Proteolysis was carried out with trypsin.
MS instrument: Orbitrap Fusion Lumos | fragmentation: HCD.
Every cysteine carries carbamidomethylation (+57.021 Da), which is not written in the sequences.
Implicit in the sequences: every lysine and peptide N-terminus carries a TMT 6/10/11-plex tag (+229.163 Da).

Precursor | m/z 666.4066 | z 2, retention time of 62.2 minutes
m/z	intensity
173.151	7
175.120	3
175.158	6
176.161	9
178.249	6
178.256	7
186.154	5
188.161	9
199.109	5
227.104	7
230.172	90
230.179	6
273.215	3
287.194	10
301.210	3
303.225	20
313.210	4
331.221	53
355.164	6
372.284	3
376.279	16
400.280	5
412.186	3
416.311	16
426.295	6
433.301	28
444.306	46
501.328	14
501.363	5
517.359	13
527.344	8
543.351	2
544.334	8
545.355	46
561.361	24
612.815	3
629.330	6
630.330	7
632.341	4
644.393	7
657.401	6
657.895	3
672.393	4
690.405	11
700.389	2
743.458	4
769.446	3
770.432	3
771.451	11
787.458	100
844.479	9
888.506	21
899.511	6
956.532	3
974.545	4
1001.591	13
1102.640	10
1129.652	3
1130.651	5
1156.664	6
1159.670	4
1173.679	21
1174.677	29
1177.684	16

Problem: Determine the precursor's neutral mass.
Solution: Neutral mass = 2 × (m/z − 1.00728) = 1330.799 Da.

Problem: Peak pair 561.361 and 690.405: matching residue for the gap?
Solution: Here the gap is 129.044, a match for glutamate (E) with its residue mass of 129.043.

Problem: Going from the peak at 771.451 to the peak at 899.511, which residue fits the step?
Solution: The gap amounts to 128.060; the matching residue is glutamine (Q) at residue mass 128.059.

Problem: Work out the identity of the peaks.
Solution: y1 (376.279), y2 (433.301), y3 (561.361), y4 (690.405), y5 (787.458), y6 (888.506), y7 (1001.591), b1 (331.221), b2 (444.306), b3 (545.355), b5 (771.451), b6 (899.511), b7 (956.532), y3-H2O (543.351), y3-NH3 (544.334), y4-H2O (672.393), y5-H2O (769.446), y5-NH3 (770.432), b2-H2O (426.295), b3-H2O (527.344), a1 (303.225), a2 (416.311), a3 (517.359), a5 (743.458), parent-H2O++ (657.401), parent-NH3++ (657.895), int TP (199.109), int PE (227.104), int PEQ (355.164), int PEQG (412.186), cleaved tag (230.172)

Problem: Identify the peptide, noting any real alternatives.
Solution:
#1 TLTPEQGK (high, 99%)

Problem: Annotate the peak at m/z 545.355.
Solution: Identity of m/z 545.355: b3 - the first 3 residues (TLT), charge 1+.

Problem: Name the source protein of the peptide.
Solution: Replication restart protein PriA (priA, B8FS82), residues 232 to 239.

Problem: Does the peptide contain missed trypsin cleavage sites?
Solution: No missed sites.